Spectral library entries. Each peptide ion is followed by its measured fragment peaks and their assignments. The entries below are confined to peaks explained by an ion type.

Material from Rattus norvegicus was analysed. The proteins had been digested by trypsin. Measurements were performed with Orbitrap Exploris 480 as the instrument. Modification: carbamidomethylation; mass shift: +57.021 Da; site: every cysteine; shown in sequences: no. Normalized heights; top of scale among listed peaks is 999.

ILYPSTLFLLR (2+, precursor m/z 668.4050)
[120.081,346] (F immonium)
[136.076,627] (Y immonium)
[157.097,38] (int PS-CO)
[175.119,166] (y1+)
[185.092,92] (int PS)
[187.144,28] (int TL-CO)
[197.128,51] (int TL-H2O)
[199.180,476] (a2+)
[215.139,39] (int TL)
[227.175,495] (b2+)
[233.129,52] (int YP-CO)
[261.123,79] (int YP)
[261.162,35] (int LF)
[401.288,52] (y3+)
[473.791,182] (y8++)
[548.356,125] (y4+)
[555.321,45] (y9++)
[661.439,68] (y5+)
[762.488,120] (y6+)
[849.520,255] (y7+)
[946.572,999] (y8+)
[1109.634,285] (y9+)
[1222.726,60] (y10+)
P(correct): 99%

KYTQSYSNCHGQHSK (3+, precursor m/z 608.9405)
[129.102,999] (y1-H2O+)
[136.076,297] (Y immonium)
[147.113,133] (y1+)
[234.145,250] (y2+)
[292.165,74] (b2+)
[323.145,49] (int HGQ)
[371.203,115] (y3+)
[460.207,34] (int HGQH)
[556.284,137] (y5+)
[603.270,50] (precursor-NH3+++)
[643.771,43] (y11-H2O++)
[652.775,63] (y11++)
[693.342,100] (y6+)
[853.372,70] (y7+)
[950.385,43] (y8-NH3+)
[1054.441,110] (y9+)
[1304.533,110] (y11+)
[1415.581,66] (y12-NH3+)
[1533.651,103] (y13+)
[1696.718,102] (y14+)
P(correct): 99%

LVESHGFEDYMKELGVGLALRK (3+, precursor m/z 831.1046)
[120.081,434] (F immonium)
[129.102,999] (y1-H2O+)
[136.076,435] (Y immonium)
[147.113,99] (y1+)
[157.133,39] (int LA-CO)
[185.129,66] (int LA)
[185.165,572] (a2+)
[213.160,268] (b2+)
[214.119,40] (int GVG)
[225.098,62] (int SH)
[242.150,50] (int GLA)
[260.143,64] (int MK)
[279.097,39] (int DY)
[334.140,58] (int GFE)
[342.203,45] (b3+)
[354.141,38] (int ESH)
[371.229,41] (int KEL)
[487.336,92] (y4+)
[528.330,49] (y10++)
[538.299,103] (a5+)
[566.294,84] (b5+)
[600.420,75] (y5+)
[623.317,53] (b6+)
[657.441,428] (y6+)
[717.374,48] (y19+++)
[756.509,185] (y7+)
[760.389,38] (y20+++)
[760.725,58] (y20+++ M+1)
[793.413,52] (y21+++)
[813.530,810] (y8+)
[825.436,61] (precursor-NH3+++)
[926.614,550] (y9+)
[1014.449,244] (b9+)
[1055.658,475] (y10+)
[1149.520,84] (a10+)
[1177.516,259] (b10+)
[1183.752,285] (y11+)
[1280.565,45] (a11+)
[1308.556,299] (b11+)
[1314.798,61] (y12+)
[1477.852,117] (y13+)
[1565.693,209] (b13+)
[1678.780,64] (b14+)
[1926.019,294] (y17+)
[2063.074,104] (y18+)
[2150.114,96] (y19+)
[2279.150,162] (y20+)
P(correct): 99%

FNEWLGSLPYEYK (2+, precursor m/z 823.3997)
[120.081,999] (F immonium)
[129.102,918] (y1-H2O+)
[136.076,901] (Y immonium)
[147.113,279] (y1+)
[159.091,322] (W immonium)
[262.119,471] (b2+)
[310.176,135] (y2+)
[390.166,231] (int PYE)
[391.161,339] (b3+)
[421.207,104] (y3-H2O+)
[430.171,107] (int NEW)
[699.336,582] (y5+)
[814.393,98] (precursor-H2O++)
[899.446,79] (y7+)
[956.472,494] (y8+)
[1069.559,304] (y9+)
[1255.626,131] (y10+)
P(correct): 99%

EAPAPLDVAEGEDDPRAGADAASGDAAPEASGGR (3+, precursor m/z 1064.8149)
[141.102,55] (int AP-CO)
[169.097,77] (int AP)
[173.092,29] (a2+)
[175.119,19] (y1+)
[183.149,46] (int PL-CO)
[201.087,39] (b2+)
[211.144,28] (int PL)
[266.150,18] (int PAP)
[280.129,72] (b3-H2O+)
[298.140,51] (b3+)
[326.171,157] (int PLD)
[351.166,28] (b4-H2O+)
[369.176,25] (b4+)
[397.208,12] (int APLD)
[425.240,43] (int PLDV)
[447.230,26] (y5+)
[494.261,54] (int PAPLD)
[496.277,34] (int PLDVA)
[568.282,36] (int PRAGAD)
[593.328,21] (int PAPLDV)
[625.319,29] (int PLDVAE)
[673.327,57] (y7+)
[676.328,10] (b7-H2O+)
[744.363,13] (y8+)
[793.412,20] (b8+)
[815.401,96] (y9+)
[969.439,29] (y11-H2O+)
[987.447,15] (y11+)
[998.120,22] (y32+++)
[1074.482,22] (y12+)
[1216.555,66] (y14+)
[1404.130,11] (y30-NH3++)
[1783.832,999] (y20+)
[1898.846,24] (y21+)
[2013.893,21] (y22+)
[2199.949,72] (y24+)
[2310.995,10] (y25-H2O+)
[2328.992,69] (y25+)
[2400.032,125] (y26+)
[2499.096,59] (y27+)
[2614.124,61] (y28+)
[2824.263,125] (y30+)
[2895.294,15] (y31+)
[2992.352,14] (y32+)
P(correct): 99%